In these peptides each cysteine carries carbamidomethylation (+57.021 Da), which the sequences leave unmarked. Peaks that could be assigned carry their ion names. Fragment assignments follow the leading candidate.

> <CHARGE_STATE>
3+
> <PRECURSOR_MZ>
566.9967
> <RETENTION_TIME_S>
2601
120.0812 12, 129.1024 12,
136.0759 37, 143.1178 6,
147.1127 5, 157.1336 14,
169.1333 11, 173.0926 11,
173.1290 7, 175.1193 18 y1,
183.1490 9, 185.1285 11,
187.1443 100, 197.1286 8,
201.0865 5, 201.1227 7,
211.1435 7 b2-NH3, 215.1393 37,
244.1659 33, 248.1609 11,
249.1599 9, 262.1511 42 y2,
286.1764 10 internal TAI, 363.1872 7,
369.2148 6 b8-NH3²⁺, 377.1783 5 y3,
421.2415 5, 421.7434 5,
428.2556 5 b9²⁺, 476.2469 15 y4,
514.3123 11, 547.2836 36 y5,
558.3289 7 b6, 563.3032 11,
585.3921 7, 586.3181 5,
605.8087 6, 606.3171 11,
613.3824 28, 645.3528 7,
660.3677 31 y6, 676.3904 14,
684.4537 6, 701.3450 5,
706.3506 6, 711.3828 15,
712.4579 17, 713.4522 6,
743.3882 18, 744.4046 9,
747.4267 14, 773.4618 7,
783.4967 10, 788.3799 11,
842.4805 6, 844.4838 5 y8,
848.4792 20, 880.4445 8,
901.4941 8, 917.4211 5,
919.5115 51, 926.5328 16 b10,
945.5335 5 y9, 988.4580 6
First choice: VKTASAPVTAILAVDSR, high
Precursor mass error: +0.4 ppm; Explained intensity: 23%; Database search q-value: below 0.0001; Neutral mass: 1697.968 Da; Residues whose order the peaks leave open: V1-A6, P7-V8
Further peaks fit a co-eluting peptide: RPLFVVAESDLNDPK (3+), giving y1 147.11, y2 244.17, b4 514.31, y5 586.32, b5 613.38, y6 701.35, y7 788.38, y8 917.42, y9 988.46

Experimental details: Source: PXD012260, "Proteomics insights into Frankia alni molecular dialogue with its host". Source species: Frankia alni ACN14a. Conditions of this sample: strain: ACN14a. Proteins were cut into peptides with trypsin. The instrument was Q Exactive.